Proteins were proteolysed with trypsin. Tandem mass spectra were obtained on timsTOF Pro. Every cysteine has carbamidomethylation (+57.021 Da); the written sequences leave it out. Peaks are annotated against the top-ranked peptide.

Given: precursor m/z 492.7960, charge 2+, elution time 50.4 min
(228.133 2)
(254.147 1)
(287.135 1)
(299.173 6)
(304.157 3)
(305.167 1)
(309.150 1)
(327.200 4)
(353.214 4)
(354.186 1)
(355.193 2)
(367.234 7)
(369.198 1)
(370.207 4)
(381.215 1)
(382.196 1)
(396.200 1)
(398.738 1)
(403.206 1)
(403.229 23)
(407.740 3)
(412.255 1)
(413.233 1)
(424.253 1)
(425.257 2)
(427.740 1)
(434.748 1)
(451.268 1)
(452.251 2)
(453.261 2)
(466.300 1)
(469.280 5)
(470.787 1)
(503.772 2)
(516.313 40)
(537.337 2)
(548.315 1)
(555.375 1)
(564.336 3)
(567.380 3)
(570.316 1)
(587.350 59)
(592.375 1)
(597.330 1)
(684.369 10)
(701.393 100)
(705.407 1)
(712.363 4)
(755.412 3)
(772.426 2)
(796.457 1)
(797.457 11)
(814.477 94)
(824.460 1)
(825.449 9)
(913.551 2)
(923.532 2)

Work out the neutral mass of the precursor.
Neutral mass: 983.577 Da; formula: (m/z − 1.00728) × 2.

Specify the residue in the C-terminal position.
R (arginine).

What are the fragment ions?
LN internal (228.13); y2-NH3 (287.14); LNA internal (299.17); y2 (304.16); VLN internal (327.20); b4-NH3 (381.22); y7-H2O^2+ (398.74); y3 (403.23); y7^2+ (407.74); LNAL internal (412.26); b5-H2O (451.27); b5-NH3 (452.25); b5 (469.28); y4 (516.31); y5 (587.35); y6-NH3 (684.37); y6 (701.39); y7-NH3 (797.46); y7 (814.48); y8 (913.55)

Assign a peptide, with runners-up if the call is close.
AVLNALVER
P(correct): 0.99

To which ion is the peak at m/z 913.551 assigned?
What appears at m/z 913.551 is y8, namely the last 8 residues (VLNALVER), charge 1+.